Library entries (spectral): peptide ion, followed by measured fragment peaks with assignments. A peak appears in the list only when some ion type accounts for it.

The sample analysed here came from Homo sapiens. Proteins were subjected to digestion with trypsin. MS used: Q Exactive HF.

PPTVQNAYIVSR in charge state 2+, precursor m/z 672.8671
[136.076, 19] (imm Y),
[175.119, 100] (y1),
[262.150, 22] (y2),
[296.161, 20] (b3),
[395.227, 22] (b4),
[474.307, 17] (y4),
[624.342, 85] (y11^2),
[637.362, 30] (y5),
[664.360, 22] (precursor-NH3^2),
[708.410, 34] (y6),
[822.446, 89] (y7),
[950.504, 87] (y8),
[1049.573, 61] (y9),
[1150.617, 61] (y10),
[1247.677, 57] (y11)
Confidence: 0.99

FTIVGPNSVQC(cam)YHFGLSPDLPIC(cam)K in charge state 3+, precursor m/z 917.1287
[201.123, 15] (int(LS)),
[215.139, 12] (int(TI)),
[221.128, 22] (a2),
[229.119, 6] (int(DL)),
[231.113, 56] (b2-H2O),
[249.123, 37] (b2),
[307.144, 44] (y2),
[344.197, 100] (b3-H2O),
[362.208, 22] (b3),
[517.280, 87] (y4),
[630.365, 54] (y5),
[842.445, 37] (y7),
[929.470, 25] (y8),
[967.467, 6] (y16^2),
[1010.981, 13] (y17^2),
[1099.581, 29] (y10),
[1116.542, 27] (y19^2),
[1145.054, 52] (y20^2),
[1145.546, 80] (y20^2 isotope),
[1194.589, 18] (y21^2),
[1246.641, 20] (y11),
[1383.707, 20] (y12),
[1546.753, 13] (y13),
[1706.780, 6] (y14),
[1707.817, 7] (b15)
Confidence: 0.90